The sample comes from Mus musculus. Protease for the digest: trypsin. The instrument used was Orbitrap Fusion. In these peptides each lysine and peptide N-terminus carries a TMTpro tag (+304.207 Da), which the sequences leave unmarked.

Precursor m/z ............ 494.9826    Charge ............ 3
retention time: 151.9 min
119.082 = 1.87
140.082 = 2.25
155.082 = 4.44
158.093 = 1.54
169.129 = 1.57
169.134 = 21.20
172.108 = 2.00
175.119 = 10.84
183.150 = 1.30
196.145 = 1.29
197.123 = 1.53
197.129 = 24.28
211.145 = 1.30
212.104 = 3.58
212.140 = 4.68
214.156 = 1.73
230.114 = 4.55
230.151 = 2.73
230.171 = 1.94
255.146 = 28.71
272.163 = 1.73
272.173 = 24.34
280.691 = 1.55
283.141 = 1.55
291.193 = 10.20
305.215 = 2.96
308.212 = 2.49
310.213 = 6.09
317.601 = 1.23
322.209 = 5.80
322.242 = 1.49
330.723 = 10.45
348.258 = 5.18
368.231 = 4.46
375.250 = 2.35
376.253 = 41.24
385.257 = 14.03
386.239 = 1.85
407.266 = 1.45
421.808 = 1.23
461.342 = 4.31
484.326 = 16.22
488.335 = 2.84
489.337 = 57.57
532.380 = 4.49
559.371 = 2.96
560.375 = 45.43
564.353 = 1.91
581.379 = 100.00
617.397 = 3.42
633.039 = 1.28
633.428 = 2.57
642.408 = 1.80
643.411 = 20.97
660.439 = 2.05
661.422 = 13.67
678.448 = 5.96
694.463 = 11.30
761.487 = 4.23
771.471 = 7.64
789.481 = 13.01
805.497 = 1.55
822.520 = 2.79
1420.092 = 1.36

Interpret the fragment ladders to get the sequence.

The neutral mass of the precursor (m/z 494.9826, 3+) is 1481.926 Da.

y fragments, read from the C-terminus, starting with one water and one proton (19.018):
y1 175.119: +156.101 = R
y2 272.173: +97.054 = P
y3 385.257: +113.084 = L/I
y4 484.326: +99.069 = V
y5 581.379: +97.053 = P
y6 694.463: +113.084 = L/I
y7 822.520: +128.057 = Q
How far from the last y ion to MH+? 660.41 = a gap, not read here

b ions in order from the N-terminus, measured from a proton (1.007):
b1 376.253: +375.246 = A with the terminal +304.21
b2 489.337: +113.084 = L/I
b3 560.375: +71.038 = A
b4 661.422: +101.047 = T
b5 789.481: +128.059 = Q

Peptide: ALATQLPVIPR | calculated mass: 1481.925 Da. The ladders do not distinguish L from I.

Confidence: almost certain, 99%
Matched peaks: [(158.093, "y1-NH3"), (169.134, "internal-PV-CO"), (175.119, "y1"), (183.150, "internal-LP-CO"), (197.129, "internal-PV"), (211.145, "internal-LP"), (212.104, "internal-TQ-H2O"), (230.114, "internal-TQ"), (255.146, "y2-NH3"), (272.173, "y2"), (291.193, "y5^2+"), (305.215, "tag ion"), (310.213, "internal-LPV"), (348.258, "a1"), (368.231, "y3-NH3"), (376.253, "b1"), (385.257, "y3"), (407.266, "internal-PVIP"), (461.342, "a2"), (484.326, "y4"), (489.337, "b2"), (532.380, "a3"), (560.375, "b3"), (564.353, "y5-NH3"), (581.379, "y5"), (633.428, "a4"), (643.411, "b4-H2O"), (661.422, "b4"), (694.463, "y6"), (761.487, "a5"), (771.471, "b5-H2O"), (789.481, "b5"), (805.497, "y7-NH3"), (822.520, "y7")]